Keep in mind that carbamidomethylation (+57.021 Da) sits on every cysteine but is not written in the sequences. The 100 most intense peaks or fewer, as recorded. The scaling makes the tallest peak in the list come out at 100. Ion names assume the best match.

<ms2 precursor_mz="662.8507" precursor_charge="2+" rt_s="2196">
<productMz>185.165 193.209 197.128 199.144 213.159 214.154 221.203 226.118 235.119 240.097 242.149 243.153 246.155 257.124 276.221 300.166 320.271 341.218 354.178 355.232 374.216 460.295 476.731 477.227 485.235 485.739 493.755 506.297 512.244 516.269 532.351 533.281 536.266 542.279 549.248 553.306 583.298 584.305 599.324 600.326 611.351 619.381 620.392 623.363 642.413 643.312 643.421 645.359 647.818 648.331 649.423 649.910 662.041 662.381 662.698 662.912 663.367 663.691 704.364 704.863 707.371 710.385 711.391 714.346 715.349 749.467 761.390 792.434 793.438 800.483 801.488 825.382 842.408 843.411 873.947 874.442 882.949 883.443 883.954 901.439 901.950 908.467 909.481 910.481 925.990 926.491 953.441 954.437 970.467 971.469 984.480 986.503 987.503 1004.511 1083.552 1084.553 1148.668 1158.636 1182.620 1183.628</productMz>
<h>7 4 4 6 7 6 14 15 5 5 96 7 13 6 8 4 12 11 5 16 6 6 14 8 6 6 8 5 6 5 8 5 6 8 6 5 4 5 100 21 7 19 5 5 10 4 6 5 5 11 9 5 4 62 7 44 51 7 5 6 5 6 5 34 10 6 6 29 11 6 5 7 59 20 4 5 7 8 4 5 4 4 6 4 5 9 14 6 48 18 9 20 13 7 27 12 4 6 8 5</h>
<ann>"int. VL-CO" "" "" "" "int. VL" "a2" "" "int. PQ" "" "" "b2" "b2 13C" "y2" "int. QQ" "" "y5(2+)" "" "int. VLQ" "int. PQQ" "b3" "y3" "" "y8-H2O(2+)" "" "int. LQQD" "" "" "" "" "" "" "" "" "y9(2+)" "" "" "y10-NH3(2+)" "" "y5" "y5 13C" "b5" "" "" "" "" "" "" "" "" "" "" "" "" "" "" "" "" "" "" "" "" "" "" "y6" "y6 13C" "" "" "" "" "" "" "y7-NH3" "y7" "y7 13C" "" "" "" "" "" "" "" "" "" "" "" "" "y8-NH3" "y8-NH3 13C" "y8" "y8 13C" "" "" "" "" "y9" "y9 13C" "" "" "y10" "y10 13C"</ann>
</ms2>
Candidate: (+43.01)-VVLQQDPQQAR (prob. 0.99)
PTMs: carbamylation on the N-terminus
Formula: C55H93N19O19
Theoretical neutral mass: 1323.6895 Da
Precursor mass error: -2.0 ppm
Cleavages seen: 8 of 10
Taxon: Homo sapiens
Neutral mass: 1323.687 Da
Residues whose order the peaks leave open: P7-Q8, A10-R11

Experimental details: This sample is of Homo sapiens origin. Sample conditions: strain: BT-474; material: cultured breast cancer cells; extract: full proteome, hydrophilic strong anion exchange fractionation; fraction: 4. The protease here was trypsin. Fragmentation: HCD.